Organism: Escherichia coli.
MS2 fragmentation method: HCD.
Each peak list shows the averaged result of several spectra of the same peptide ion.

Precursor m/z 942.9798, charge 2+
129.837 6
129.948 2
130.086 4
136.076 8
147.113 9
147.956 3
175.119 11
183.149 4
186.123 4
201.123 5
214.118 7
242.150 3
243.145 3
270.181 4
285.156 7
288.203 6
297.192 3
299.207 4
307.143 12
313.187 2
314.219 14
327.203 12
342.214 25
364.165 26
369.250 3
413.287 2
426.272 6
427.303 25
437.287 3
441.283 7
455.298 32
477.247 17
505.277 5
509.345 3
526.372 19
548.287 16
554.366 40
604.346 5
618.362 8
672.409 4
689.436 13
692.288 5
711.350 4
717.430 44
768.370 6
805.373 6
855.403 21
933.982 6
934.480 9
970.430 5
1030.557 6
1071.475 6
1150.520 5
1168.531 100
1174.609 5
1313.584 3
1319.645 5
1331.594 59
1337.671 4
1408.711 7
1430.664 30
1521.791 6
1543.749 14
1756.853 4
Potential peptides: {"KGGVIVYPTDSGYALGC[Carbamidomethyl]K": "confident, 99%"}
PTMs: carbamidomethylation on C17; Calculated monoisotopic mass: 1883.9451 Da; Intensity explained: 85%; Protein: Uncharacterized protein YciO (yciO, P0AFR4); Position in protein: 26-43; Order taken from the database: none
Fragment assignments: 130.086 is y1-NH3, 136.076 is Y immonium, 147.113 is y1, 186.123 is b2, 214.118 is internal-GGV, 242.150 is internal-ALG, 243.145 is b3, 270.181 is internal-GVI, 307.143 is y2, 314.219 is a4, 327.203 is internal-GGVI, 342.214 is b4, 364.165 is y3, 369.250 is internal-GVIV, 427.303 is a5, 437.287 is b5-H2O, 455.298 is b5, 477.247 is y4, 526.372 is a6, 548.287 is y5, 554.366 is b6, 689.436 is a7, 711.350 is y6, 717.430 is b7, 768.370 is y7, 855.403 is y8, 933.982 is precursor-H2O^2, 934.480 is precursor-H2O^2+i, 970.430 is y9, 1030.557 is b10, 1071.475 is y10, 1150.520 is y11-H2O, 1168.531 is y11, 1174.609 is b12, 1313.584 is y12-H2O, 1331.594 is y12, 1337.671 is b13, 1408.711 is b14, 1430.664 is y13, 1521.791 is b15, 1543.749 is y14, 1756.853 is y17